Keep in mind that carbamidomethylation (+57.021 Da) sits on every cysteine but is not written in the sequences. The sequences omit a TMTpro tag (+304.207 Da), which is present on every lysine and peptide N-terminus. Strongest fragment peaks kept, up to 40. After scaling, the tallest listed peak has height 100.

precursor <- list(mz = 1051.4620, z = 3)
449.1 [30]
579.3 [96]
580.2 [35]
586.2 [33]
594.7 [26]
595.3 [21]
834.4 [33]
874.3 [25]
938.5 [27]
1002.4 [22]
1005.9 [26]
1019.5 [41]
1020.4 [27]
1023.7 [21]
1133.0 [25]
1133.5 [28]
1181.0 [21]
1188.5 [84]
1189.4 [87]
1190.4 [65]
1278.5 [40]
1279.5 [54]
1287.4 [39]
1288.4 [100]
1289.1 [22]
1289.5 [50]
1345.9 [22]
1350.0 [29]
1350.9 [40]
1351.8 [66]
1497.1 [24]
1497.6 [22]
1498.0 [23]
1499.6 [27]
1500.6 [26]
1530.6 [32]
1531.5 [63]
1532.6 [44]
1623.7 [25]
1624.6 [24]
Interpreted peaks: {"449.1": "y4", "586.2": "y5 +H", "874.3": "y7 +CQ", "1002.4": "y8 +Q", "1188.5": "y10 +GE", "594.7": "y10²⁺", "1530.6": "y13 +GWV", "579.3": "b2 +CN", "834.4": "b5 +PGT", "1019.5": "b7 +GQ", "1278.5": "b9 +CV", "1287.4": "y11 or y23²⁺", "580.2": "b2 isotope", "1020.4": "b7 isotope"}
Sequence: CNPGTGQCVCLAGWVGEQCQHCGGR - fairly confident
Mods: only the fixed ones; Chemical formula: C120[13C]7H199N41[15N]2O41S5; Monoisotopic mass: 3151.3588 Da; Precursor error: +1.7 ppm; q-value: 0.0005; Measured neutral mass: 3151.364 Da; Order taken from the database: C1-N2, P3-T5, G6-Q7, C8-V9, C10-A12, G13-V15, G16-E17, C19-Q20, C22-R25

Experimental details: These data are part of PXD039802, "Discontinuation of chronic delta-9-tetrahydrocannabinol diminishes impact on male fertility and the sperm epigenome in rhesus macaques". The sample is from Macaca mulatta. The sample: run type: fraction series; material: seminal fluid; mixed conditions: pre-THC, moderate THC, heavy THC and post-discontinuation samples plus pooled reference. Peptides were generated by digestion with trypsin. The measurements were made on Orbitrap Fusion. Fragment masses are of low resolution, good to about 0.5 m/z.